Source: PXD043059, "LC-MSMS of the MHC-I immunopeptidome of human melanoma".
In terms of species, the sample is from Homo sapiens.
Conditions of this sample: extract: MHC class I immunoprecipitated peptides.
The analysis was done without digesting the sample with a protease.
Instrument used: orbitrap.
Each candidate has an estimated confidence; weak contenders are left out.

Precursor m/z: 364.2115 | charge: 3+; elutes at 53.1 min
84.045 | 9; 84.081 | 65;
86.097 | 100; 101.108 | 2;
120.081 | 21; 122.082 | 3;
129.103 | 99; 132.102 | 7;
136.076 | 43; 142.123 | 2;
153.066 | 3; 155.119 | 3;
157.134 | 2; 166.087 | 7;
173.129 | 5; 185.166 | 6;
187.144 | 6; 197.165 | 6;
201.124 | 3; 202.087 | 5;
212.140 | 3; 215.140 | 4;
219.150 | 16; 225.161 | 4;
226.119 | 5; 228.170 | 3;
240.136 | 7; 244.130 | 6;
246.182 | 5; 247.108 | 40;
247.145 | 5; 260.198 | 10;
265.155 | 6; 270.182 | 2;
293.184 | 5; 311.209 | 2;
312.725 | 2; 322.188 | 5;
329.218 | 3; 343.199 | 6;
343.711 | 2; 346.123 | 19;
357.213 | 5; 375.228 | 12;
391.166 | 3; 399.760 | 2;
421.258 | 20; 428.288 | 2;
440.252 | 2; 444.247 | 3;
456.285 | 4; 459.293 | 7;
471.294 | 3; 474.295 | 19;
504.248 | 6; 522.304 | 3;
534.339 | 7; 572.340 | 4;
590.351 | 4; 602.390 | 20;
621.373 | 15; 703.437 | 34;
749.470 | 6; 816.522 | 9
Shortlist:
#1 KM(+15.99)DLLVEKV (prob. 98%)
Modifications: oxidation on M2
Chemical formula: C48H87N11O15S
Mass error: +2.1 ppm
Bonds covered: 5 of 8
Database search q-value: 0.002
Source protein: Guanine nucleotide-binding protein subunit alpha-12 (GNA12, Q03113)
Position in protein: 297-305
Species: Homo sapiens
Labelled peaks: 84.045 [E-H2O immonium]; 84.081 [K-NH3 immonium]; 86.097 [L/I immonium]; 101.108 [a(1)]; 212.140 [b(2)-CH4SO]; 228.170 [y(2)-H2O]; 246.182 [y(2)]; 357.213 [y(3)-H2O]; 375.228 [y(3)]; 391.166 [b(3)]; 440.252 [b(4)-CH4SO]; 456.285 [y(4)-H2O]; 474.295 [y(4)]; 504.248 [b(4)]